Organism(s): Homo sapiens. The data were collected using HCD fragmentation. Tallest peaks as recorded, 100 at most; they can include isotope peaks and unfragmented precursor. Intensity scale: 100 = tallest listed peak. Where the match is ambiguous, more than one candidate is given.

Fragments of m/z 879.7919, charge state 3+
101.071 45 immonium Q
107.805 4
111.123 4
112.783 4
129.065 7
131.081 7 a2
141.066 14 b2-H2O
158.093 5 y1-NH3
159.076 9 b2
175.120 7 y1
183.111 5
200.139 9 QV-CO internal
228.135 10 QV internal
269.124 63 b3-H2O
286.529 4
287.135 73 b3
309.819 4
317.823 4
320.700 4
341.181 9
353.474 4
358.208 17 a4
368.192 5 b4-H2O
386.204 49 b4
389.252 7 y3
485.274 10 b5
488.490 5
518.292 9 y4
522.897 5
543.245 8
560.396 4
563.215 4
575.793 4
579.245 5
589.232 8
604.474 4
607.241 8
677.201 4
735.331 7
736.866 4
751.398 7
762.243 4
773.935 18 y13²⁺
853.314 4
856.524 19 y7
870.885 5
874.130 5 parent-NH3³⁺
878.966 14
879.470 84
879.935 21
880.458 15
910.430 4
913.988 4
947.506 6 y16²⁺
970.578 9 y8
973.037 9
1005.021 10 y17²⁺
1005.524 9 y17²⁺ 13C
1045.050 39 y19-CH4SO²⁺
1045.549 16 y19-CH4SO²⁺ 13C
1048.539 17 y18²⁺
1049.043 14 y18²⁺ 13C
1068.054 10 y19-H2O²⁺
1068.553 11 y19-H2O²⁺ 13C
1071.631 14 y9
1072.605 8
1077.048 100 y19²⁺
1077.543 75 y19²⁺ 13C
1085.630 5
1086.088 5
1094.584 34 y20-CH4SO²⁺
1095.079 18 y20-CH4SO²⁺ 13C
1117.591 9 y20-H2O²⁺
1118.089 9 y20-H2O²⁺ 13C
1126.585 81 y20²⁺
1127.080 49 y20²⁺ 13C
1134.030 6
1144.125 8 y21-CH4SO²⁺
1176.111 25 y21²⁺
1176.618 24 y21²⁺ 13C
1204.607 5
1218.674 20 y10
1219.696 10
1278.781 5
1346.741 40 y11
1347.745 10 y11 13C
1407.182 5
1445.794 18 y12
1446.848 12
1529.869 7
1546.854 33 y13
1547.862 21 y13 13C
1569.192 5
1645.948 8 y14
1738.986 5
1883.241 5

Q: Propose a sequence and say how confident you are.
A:
* GTQVVGSDM(+15.99)TVTVQFTNPLKETLR	0.99